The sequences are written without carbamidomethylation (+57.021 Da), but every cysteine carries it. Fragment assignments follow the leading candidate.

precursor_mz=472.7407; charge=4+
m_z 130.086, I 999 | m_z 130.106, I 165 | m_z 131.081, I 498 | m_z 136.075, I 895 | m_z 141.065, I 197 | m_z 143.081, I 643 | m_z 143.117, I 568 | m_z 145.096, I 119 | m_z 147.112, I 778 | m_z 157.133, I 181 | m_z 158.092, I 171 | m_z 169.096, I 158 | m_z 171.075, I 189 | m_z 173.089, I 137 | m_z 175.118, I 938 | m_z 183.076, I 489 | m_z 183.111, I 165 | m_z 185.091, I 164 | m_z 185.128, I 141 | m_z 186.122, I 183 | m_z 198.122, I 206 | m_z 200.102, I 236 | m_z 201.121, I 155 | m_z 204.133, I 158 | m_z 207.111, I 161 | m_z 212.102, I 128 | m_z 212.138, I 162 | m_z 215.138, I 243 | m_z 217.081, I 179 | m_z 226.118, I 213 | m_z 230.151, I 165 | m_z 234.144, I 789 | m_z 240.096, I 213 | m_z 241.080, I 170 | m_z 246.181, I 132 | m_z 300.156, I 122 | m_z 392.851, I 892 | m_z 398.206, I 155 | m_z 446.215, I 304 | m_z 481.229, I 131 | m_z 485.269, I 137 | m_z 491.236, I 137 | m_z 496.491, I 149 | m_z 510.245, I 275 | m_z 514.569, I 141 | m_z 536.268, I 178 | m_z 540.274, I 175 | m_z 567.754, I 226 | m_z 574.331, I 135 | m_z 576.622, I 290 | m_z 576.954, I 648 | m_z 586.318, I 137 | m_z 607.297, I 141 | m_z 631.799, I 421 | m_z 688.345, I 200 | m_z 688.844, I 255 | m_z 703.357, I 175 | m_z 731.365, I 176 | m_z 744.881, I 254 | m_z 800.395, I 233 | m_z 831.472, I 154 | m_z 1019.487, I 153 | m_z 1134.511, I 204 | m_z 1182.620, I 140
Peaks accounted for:
mz,ion
147.112,y1
234.144,y2
491.236,y4
1019.487,y8
510.245,y8++
1134.511,y9
567.754,y9++
631.799,y10++
688.345,y11++
744.881,y12++
143.081,b2
130.086,y1-NH3
173.089,y3-H2O++
800.395,y13-H2O++
688.844,y11++ isotope
Leading candidate: AAQELLKDEERNQESK (99%)
Molecular formula: C77H130N24O31; Calculated mass: 1886.9334 Da; Error: +0.2 ppm; Residues the ladder does not order: Q3-E4, E9-N12, Q13-E14

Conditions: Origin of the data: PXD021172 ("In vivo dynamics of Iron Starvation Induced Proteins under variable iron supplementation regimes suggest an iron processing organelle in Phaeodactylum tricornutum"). The sample material stems from Phaeodactylum tricornutum. Sample details: material: cells. The proteins were cleaved with trypsin. Acquisition was done on Q Exactive Plus.